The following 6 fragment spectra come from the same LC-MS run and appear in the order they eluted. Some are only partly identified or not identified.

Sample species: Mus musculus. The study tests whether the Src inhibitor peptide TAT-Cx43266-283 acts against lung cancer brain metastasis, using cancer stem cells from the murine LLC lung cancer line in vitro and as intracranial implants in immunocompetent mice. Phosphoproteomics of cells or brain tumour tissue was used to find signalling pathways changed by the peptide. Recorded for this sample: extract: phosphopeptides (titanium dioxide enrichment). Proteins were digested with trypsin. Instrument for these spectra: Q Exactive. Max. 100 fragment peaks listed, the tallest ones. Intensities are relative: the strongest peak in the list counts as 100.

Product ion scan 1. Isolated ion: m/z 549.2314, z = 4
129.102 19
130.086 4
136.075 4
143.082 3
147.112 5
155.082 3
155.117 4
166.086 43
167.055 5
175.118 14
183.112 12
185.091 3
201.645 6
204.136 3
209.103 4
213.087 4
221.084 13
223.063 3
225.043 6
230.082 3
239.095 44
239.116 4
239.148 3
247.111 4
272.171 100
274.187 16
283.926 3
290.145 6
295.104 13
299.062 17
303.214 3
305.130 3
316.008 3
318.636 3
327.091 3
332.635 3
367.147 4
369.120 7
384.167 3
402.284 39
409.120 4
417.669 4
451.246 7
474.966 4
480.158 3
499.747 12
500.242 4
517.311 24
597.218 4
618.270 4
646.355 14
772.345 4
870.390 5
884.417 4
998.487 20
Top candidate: VM(ox)HTQC(cam)HSTPDS(ph)AEDVRK
Estimated probability: 80%
Assigned peaks:
129.102: y1-18
130.086: y1-17
147.112: y1
183.112: b2-64
201.645: y3^2
247.111: b2
303.214: y2
384.167: b3
402.284: y3
499.747: y9-98^2
517.311: y4
646.355: y5
998.487: y9-98

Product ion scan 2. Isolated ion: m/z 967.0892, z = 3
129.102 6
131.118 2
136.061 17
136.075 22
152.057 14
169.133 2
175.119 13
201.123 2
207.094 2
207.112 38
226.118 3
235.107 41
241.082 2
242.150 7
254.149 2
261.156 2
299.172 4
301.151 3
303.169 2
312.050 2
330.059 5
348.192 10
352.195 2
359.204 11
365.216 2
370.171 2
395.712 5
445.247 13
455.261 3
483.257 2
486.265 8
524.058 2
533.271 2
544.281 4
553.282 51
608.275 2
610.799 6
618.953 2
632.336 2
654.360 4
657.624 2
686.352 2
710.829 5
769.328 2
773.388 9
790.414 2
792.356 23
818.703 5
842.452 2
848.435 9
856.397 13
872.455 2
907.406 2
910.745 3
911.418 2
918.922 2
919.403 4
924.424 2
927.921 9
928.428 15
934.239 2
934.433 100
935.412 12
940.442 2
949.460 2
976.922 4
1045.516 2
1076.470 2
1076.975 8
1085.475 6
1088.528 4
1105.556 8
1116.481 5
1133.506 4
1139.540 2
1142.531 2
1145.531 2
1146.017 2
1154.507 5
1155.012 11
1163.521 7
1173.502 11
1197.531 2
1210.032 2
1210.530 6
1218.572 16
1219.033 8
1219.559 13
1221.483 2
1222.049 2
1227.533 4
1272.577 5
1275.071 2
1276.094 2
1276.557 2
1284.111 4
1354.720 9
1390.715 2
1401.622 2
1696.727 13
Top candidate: AYLQGVAEDRDYMS(ph)DSEVSSTRPSR
Estimated probability: 99%
Modifications: phosphorylation on S14
Molecular formula: C116H184N35O48PS
Precursor mass error: -1.2 ppm
Assigned peaks:
136.075: imm Y
175.119: y1
207.112: a2
235.107: b2
242.150: internal-LQ
299.172: internal-LQG
348.192: b3
352.195: y6^2
359.204: y3
395.712: y7^2
445.247: y8^2
533.271: b5
544.281: y10-18^2
553.282: y10^2
610.799: y11^2
632.336: b6
686.352: b7-17
710.829: y13-98^2
773.388: y7-17
790.414: y7
792.356: y14-98^2
872.455: y8-17
927.921: y16-98^2
928.428: y16-98^2+i
934.433: precursor-98^3
976.922: y16^2
1085.475: y19-98^2
1088.528: y10-17
1105.556: y10
1163.521: y21-98^2
1218.572: b11
1222.049: b22-98^2
1696.727: b15-98

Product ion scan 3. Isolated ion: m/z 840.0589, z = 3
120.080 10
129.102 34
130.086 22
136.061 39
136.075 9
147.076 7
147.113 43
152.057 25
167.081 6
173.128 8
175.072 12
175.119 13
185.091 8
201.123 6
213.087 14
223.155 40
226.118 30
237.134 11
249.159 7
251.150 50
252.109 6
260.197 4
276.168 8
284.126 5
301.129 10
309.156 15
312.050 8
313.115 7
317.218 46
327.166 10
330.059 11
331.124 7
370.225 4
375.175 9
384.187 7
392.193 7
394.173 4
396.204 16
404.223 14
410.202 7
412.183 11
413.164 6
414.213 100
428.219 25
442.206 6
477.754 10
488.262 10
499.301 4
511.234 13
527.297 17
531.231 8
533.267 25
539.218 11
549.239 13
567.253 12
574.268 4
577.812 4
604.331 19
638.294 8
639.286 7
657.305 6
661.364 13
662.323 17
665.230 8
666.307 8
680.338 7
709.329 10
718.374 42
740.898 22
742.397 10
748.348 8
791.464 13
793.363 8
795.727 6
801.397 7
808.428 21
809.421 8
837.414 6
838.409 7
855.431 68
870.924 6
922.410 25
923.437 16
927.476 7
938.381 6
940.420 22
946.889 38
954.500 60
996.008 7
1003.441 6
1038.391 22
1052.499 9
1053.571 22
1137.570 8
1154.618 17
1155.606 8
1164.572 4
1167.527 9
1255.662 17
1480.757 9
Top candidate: SSS(ph)SVHLMEPQTTVVHNATDGIK
Estimated probability: 45%
Could also be: SSSS(ph)VHLMEPQTTVVHNATDGIK (prob. 45%)
Assigned peaks under the best match:
129.102: y1-18
130.086: y1-17
147.076: a2
147.113: y1
175.072: b2
260.197: y2
284.126: b6-98^2
309.156: internal-PQT-18
317.218: y3
327.166: internal-PQT
331.124: b4-98
428.219: y8^2
477.754: y9^2
511.234: internal-HLME
567.253: b6-98
577.812: y11^2
604.331: y6
665.230: b6
680.338: b7-98
718.374: y7
740.898: y14^2
837.414: y8-18
838.409: y8-17
855.431: y8
927.476: y17^2
940.420: b9-98
954.500: y9
996.008: y18^2
1038.391: b9
1052.499: b20-98^2
1053.571: y10
1154.618: y11
1255.662: y12

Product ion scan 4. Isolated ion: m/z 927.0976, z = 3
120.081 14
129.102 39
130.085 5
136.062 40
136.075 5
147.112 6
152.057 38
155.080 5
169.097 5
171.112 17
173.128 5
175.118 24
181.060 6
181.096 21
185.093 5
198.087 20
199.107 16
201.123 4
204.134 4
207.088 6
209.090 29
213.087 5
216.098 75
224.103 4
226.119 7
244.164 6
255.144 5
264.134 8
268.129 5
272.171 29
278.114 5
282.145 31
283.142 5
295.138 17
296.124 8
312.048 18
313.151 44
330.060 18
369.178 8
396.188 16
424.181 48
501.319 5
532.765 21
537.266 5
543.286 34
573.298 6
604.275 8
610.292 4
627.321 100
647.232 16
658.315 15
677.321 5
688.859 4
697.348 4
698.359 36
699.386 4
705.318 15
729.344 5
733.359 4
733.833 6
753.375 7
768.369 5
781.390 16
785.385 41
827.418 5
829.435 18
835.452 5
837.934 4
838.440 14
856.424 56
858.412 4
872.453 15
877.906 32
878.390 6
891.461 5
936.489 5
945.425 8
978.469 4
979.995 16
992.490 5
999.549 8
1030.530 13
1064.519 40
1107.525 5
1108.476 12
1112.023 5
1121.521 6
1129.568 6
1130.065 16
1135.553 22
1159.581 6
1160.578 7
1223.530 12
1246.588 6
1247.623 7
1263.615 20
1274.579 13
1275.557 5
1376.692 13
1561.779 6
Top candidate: (pyro)-QPSQPTTSQS(ph)LGQLQAHAASAPGSNPR
Estimated probability: 90%
Could also be: (pyro)-QPSQPTTS(ph)QSLGQLQAHAASAPGSNPR (prob. 5%)
Modifications: cyclisation to pyroglutamate on the N-terminus and phosphorylation on S10
Molecular formula: C112H180N37O44P
Precursor mass error: -0.5 ppm
Assigned peaks under the best match:
155.080: internal-PG
169.097: internal-AP
171.112: internal-LG
175.118: y1
181.096: a2
185.093: internal-PS
198.087: internal-SQ-18
199.107: internal-PT
209.090: b2
216.098: internal-SQ
226.119: internal-QP
255.144: y2-17
268.129: a3
272.171: y2
278.114: b3-18
295.138: internal-PSQ-18
296.124: b3
313.151: internal-PSQ
396.188: a4
424.181: b4
532.765: y11^2
604.275: b6-18
610.292: y6-17
627.321: y6
688.859: y14^2
698.359: y7
705.318: b7-18
768.369: y8-17
781.390: y16^2
785.385: y8
837.934: y17^2
856.424: y9
872.453: y18-98^2
979.995: y20-98^2
992.490: b20-98^2
1064.519: y11
1121.521: y22-17^2
1129.568: y23-98^2
1135.553: y12
1246.588: y13-17
1263.615: y13
1376.692: y14
1561.779: y16

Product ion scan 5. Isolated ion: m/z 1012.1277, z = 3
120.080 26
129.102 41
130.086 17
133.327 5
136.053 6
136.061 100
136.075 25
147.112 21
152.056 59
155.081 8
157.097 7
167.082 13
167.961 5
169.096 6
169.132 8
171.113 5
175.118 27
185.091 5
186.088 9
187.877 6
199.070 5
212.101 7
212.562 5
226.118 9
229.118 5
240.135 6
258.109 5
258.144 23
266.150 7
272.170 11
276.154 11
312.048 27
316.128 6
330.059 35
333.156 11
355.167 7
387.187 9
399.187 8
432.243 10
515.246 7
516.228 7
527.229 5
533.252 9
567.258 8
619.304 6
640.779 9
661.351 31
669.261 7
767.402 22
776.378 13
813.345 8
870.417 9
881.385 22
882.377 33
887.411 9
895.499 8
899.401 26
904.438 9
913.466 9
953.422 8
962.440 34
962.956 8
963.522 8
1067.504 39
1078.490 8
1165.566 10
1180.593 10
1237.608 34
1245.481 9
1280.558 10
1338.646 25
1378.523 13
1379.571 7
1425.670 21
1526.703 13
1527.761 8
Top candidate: QGFPDRES(ph)PVSDLTSTGLYQDKQEEK
Estimated probability: 80%
Could also be: QGFPDRESPVS(ph)DLTSTGLYQDKQEEK (prob. 15%)
Assigned peaks under the best match:
120.080: imm F
129.102: y1-18
130.086: y1-17
136.075: imm Y
147.112: y1
171.113: internal-GL
186.088: b2
229.118: internal-DL
258.109: internal-QE
258.144: y2-18
276.154: y2
316.128: b3-17
333.156: b3
387.187: y3-18
399.187: internal-PVSD
515.246: y4-18
516.228: y4-17
527.229: b5-18
533.252: y4
619.304: y10^2
640.779: b11^2
661.351: y5
776.378: y6
813.345: b7-17
887.411: y7-17
899.401: b16^2
904.438: y7
1067.504: y8
1180.593: y9
1237.608: y10
1338.646: y11
1378.523: b12-17
1425.670: y12
1526.703: y13

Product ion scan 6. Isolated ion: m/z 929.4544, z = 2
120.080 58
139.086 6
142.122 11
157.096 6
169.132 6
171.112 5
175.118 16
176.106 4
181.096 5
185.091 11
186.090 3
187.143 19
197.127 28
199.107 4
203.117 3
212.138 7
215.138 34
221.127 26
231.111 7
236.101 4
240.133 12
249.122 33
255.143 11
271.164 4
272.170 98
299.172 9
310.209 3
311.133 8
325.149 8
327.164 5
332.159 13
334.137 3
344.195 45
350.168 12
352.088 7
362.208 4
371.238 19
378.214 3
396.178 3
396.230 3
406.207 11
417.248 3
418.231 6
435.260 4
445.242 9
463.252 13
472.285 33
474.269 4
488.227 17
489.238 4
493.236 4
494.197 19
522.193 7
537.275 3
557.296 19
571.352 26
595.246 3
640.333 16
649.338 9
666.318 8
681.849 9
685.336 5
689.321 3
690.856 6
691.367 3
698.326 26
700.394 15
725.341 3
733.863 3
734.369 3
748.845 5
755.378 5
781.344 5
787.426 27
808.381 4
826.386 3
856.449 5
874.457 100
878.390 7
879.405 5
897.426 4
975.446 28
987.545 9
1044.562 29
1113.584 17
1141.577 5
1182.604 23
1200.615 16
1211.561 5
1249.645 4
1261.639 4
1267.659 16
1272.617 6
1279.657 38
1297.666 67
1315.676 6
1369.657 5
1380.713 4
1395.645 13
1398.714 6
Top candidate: ITFTPSS(ph)GISSEVTVPR
Estimated probability: 99%
Modifications: phosphorylation on S7
Molecular formula: C78H129N20O30P
Precursor mass error: +1.1 ppm
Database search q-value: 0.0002
Assigned peaks:
120.080: imm F
157.096: internal-PS-28
171.112: internal-GI
175.118: y1
181.096: internal-TP-18
185.091: internal-PS
187.143: a2
197.127: b2-18
199.107: internal-TP
215.138: b2
221.127: internal-TF-28
231.111: internal-TF-18
249.122: internal-TF
255.143: y2-17
272.170: y2
332.159: internal-TFT-18
344.195: b3-18
350.168: internal-TFT
352.088: internal-PSS(ph)
362.208: b3
371.238: y3
435.260: a4
445.242: b4-18
463.252: b4
472.285: y4
522.193: internal-PSS(ph)GI
557.296: y11-98^2
571.352: y5
649.338: y13-98^2
689.321: y13-18^2
698.326: y13^2
700.394: y6
748.845: y14^2
787.426: y7
856.449: y8-18
874.457: y8
987.545: y9
1044.562: y10
1113.584: y11-98
1200.615: y12-98
1211.561: y11
1297.666: y13-98
1395.645: y13
1398.714: y14-98